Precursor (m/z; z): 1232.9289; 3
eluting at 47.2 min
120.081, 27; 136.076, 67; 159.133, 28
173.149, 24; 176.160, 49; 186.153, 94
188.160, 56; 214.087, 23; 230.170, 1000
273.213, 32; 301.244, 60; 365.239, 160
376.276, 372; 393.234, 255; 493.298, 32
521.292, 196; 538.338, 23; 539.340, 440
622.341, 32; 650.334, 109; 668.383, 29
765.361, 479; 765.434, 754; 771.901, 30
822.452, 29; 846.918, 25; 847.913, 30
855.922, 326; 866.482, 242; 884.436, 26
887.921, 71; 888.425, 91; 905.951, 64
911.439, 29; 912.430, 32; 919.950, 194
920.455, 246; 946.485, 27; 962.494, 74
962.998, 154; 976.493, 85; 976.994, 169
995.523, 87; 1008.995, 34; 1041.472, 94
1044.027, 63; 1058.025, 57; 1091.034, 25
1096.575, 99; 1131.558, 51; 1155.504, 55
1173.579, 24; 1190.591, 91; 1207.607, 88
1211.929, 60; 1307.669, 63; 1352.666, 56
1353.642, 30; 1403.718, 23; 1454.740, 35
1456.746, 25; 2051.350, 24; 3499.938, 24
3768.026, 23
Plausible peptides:
1. (tmt)-YQEDFENM(ox)K(tmt)DQIYFM(ox)QTETPEYK(tmt) (prob. 99%)
Calculated mass: 3695.7620 Da | Mass error: +0.8 ppm | Explained intensity: 66% | Bonds covered: 14 of 22 | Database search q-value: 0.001
Peaks accounted for:
imm(F) 120.081
imm(Y) 136.076
intact tag 230.170
a1 365.239
y1 376.276
b1 393.234
a2 493.298
b2 521.292
y2 539.340
a3 622.341
b3 650.334
y3 668.383
b4 765.361
y4 765.434
y5 866.482
a5 884.436
b10^2+ 887.921
b10^2+ M+1 888.425
b5 912.430
y6 995.523
b6 1041.472
y7 1096.575
y8-NH3 1207.607
y9-CH4SO 1307.669
y10-CH4SO 1454.740

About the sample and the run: Derived from Mus musculus. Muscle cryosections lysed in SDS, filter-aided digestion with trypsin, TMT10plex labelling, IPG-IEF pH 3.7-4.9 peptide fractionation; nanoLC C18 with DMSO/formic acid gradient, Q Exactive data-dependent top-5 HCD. Experimental condition: strain: C57BL/6 background; material: tibialis anterior muscle; health: mixed: healthy and Duchenne muscular dystrophy models; time: 80 weeks of age; multiplexed genotypes: wild type, mdx, mdx52 (3 mice each); fraction: IEF fraction 25. Proteins were cut into peptides with trypsin. Run on Q Exactive, fragmented with HCD.